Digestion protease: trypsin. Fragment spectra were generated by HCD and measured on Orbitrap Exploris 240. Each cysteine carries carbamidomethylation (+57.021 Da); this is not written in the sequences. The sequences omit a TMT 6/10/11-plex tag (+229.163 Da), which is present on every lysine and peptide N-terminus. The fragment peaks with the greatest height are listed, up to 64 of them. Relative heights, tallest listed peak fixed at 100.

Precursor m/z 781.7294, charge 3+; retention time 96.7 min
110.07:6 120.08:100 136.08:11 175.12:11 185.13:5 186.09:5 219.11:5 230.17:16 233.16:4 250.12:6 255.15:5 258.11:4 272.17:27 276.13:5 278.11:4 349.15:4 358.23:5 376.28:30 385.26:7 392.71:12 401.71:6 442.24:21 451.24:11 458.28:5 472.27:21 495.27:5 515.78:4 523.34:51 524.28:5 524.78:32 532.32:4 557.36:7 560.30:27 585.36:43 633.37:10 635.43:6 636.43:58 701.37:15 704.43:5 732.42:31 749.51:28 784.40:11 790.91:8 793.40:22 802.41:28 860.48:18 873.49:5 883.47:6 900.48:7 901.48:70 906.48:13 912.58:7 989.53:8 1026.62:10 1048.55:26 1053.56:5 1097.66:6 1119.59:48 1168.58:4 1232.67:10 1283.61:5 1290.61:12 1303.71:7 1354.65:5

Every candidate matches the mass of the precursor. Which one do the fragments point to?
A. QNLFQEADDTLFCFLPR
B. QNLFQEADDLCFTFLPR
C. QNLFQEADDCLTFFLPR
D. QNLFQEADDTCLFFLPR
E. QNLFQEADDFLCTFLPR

Option E: QNLFQEADDFLCTFLPR. Compare the matched b and y ions: 15 for A, 16 for B, 15 for C, 15 for D and 18 for E.

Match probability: 99%
Annotation: y_1 = 175.12; y_2 = 272.17; y_3 = 385.26; y_4 = 532.32; y_5 = 633.37; y_6 = 793.40; y_7 = 906.48; y_8 = 1053.56; y_9 = 1168.58; y_10 = 1283.61; y_11 = 1354.65; b_1 = 358.23; b_2 = 472.27; b_3 = 585.36; b_4 = 732.42; b_5 = 860.48; b_6 = 989.53; b_9 = 1290.61; y_2-NH3 = 255.15; a_3 = 557.36; a_4 = 704.43; imm. F = 120.08; intact tag = 230.17